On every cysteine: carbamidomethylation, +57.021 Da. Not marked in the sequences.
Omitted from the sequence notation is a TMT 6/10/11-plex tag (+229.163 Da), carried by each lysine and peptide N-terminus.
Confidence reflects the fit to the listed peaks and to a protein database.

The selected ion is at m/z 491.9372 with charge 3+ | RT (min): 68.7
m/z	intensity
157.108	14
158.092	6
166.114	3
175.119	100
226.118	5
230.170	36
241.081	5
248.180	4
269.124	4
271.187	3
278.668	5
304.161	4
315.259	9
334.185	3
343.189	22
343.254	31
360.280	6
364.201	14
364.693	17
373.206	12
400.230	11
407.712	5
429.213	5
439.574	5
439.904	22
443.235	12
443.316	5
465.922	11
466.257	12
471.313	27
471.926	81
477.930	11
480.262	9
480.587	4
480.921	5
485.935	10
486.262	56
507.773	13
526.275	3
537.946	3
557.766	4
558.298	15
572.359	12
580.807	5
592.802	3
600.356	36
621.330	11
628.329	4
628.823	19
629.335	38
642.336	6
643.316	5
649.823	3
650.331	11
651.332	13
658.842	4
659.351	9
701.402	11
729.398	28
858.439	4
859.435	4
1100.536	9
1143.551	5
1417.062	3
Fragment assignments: 175.119 is y1; 166.114 is y2++; 373.206 is y5++; 343.254 is b1; 471.313 is b2; 600.356 is b3; 729.398 is b4; 858.439 is b5; 507.773 is b6++; 157.108 is y1-H2O; 158.092 is y1-NH3; 443.235 is y3-NH3; 364.201 is y5-H2O++; 364.693 is y5-NH3++; 429.213 is y6-NH3++; 557.766 is y8-NH3++; 315.259 is a1; 443.316 is a2; 572.359 is a3; 701.402 is a4; 485.935 is precursor-H2O+++; 486.262 is precursor-NH3+++; 230.170 is intact tag; 859.435 is b5 iso1
Proposed sequence: LQEEERERR, probability 0.99
Mods: only the fixed ones
Formula: C57[13C]4H105N20[15N]O21
Precursor mass error: -0.0 ppm
Share of listed intensity explained: 53%
Cleavages seen: 8 of 8
From protein: Small ribosomal subunit protein eS17 (RPS17, P08708)
Position in protein: 73-81
Neutral mass: 1472.790 Da
Stretches of unproven order: none

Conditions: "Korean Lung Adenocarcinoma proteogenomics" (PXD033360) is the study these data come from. Taxon: Homo sapiens. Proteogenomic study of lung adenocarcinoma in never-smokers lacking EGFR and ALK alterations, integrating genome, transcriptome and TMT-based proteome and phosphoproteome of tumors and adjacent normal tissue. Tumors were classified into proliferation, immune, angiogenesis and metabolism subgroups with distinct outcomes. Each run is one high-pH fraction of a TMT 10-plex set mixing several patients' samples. Experimental condition: material: lung tissue; clinical group: never-smoker lung adenocarcinoma without EGFR or ALK alteration; extract: tryptic peptides, high-pH reversed-phase fraction, global proteome; fraction: 15. Proteins were subjected to digestion with trypsin. Data were collected with HCD fragmentation on Q Exactive.